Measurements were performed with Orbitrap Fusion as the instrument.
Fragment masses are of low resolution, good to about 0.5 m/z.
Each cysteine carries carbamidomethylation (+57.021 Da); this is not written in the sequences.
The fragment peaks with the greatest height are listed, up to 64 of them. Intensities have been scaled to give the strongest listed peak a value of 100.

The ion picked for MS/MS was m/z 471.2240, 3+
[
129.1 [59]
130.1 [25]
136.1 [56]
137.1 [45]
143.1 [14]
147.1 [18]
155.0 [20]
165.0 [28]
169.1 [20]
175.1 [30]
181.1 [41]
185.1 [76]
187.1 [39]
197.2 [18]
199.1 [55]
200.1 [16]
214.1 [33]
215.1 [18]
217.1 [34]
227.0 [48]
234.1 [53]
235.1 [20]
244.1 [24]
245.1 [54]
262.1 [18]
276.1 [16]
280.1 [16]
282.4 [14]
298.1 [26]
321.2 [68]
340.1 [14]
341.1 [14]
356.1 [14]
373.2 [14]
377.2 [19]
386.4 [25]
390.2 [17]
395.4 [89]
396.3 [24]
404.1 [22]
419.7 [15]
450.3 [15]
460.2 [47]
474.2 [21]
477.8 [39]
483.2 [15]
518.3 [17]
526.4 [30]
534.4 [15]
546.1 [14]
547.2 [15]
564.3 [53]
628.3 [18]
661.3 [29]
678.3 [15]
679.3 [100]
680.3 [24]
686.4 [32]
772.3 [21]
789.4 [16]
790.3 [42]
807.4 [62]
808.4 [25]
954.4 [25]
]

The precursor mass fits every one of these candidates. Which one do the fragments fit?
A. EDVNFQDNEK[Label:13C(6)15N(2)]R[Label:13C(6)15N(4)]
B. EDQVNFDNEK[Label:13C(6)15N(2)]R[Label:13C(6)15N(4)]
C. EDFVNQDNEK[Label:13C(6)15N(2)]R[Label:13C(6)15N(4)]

Answer: A
How many b and y ions match? 13 for A, 9 for B and 10 for C.

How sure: firm, 99%
Peak assignments:
  185.1 y1
  321.2 y2
  450.3 y3
  564.3 y4
  679.3 y5
  340.1 y5++
  807.4 y6
  404.1 y6++
  954.4 y7
  477.8 y7++
  390.2 y9+++
  245.1 b2
  546.1 b9++
  661.3 y5-H2O
  789.4 y6-H2O
  217.1 a2
  227.0 b2-H2O or y5+++
  680.3 y5 isotope
  808.4 y6 isotope